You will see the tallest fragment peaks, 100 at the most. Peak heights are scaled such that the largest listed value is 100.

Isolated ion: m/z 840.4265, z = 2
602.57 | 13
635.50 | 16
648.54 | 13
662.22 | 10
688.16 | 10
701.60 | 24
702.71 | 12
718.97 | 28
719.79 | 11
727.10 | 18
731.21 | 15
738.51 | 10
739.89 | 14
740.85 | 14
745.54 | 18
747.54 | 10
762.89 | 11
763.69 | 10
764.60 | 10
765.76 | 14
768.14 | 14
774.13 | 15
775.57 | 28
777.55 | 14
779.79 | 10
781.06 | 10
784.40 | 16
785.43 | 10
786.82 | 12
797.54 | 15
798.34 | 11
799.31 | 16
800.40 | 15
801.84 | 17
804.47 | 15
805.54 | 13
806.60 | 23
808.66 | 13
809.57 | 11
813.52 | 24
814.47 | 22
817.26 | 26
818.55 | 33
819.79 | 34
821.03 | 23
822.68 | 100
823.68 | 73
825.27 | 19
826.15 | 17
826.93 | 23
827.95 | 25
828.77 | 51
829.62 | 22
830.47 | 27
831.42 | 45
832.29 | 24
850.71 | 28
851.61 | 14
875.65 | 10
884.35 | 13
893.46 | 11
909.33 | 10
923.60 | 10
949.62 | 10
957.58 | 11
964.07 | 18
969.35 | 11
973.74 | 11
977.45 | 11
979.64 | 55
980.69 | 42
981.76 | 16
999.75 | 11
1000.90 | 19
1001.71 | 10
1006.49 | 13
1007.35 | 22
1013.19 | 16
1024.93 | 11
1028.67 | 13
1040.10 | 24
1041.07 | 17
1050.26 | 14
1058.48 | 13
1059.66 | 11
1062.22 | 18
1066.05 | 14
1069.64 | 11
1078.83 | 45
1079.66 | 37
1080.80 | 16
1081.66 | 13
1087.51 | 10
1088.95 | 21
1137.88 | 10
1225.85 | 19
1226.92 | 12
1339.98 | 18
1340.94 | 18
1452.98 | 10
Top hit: ININFVESQW(+31.99)QAAK [0.80]; alternatively anything else [0.20]
Neutral mass: 1678.838 Da
Explained peaks: 635.50: y_5+, 850.71: y_7+ +SQ, 979.64: y_8+ +E, 1078.83: y_9+ +V, 1225.85: y_10+ +F, 1339.98: y_11+ +N, 1452.98: y_12+ +I, 602.57: b_5+, 701.60: b_6+ +V, 830.47: b_7+ +E, 745.54: y_6-H2O+, 1028.67: b_9-NH3+, 831.42: precursor-H2O++, 702.71: b_6+ isotope, 851.61: y_7+ isotope, 980.69: y_8+ isotope, 1079.66: y_9+ isotope, 1226.92: y_10+ isotope, 1340.94: y_11+ isotope

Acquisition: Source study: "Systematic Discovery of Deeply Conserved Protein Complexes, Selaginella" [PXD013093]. The sample originates from Selaginella moellendorffii. Recorded for this sample: run type: fraction series; material: green tissue; extract: native protein extract, size exclusion chromatography; fraction: SEC fraction 04. Peptides were produced with trypsin as the protease. Instrument = Orbitrap Fusion Lumos. MS2 resolution: low (0.5 m/z tolerance).